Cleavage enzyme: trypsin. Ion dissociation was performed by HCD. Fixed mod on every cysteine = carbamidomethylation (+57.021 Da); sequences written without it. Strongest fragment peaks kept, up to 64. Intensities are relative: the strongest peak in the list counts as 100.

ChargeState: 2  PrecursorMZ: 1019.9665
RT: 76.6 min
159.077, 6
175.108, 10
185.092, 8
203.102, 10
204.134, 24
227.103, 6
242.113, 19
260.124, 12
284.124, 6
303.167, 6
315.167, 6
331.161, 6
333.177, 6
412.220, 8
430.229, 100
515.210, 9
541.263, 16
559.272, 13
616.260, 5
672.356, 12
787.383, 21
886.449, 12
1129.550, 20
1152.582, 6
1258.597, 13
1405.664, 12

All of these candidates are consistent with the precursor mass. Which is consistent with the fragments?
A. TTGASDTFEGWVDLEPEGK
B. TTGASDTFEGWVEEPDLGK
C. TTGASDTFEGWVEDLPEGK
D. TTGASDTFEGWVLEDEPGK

A: TTGASDTFEGWVDLEPEGK. For the b and y ions, the match counts are 13 for A, 9 for B, 11 for C and 10 for D.

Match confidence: 99%
Peak labels: 159.077 (internal TG), 175.108 (a2), 185.092 (b2-18), 203.102 (b2), 204.134 (y2), 227.103 (internal EP), 242.113 (b3-18), 260.124 (b3), 284.124 (internal PEG), 303.167 (a4), 315.167 (y3-18), 331.161 (b4), 333.177 (y3), 412.220 (y4-18), 430.229 (y4), 515.210 (b6-18), 541.263 (y5-18), 559.272 (y5), 616.260 (b7-18), 672.356 (y6), 787.383 (y7), 886.449 (y8), 1129.550 (y10), 1258.597 (y11), 1405.664 (y12)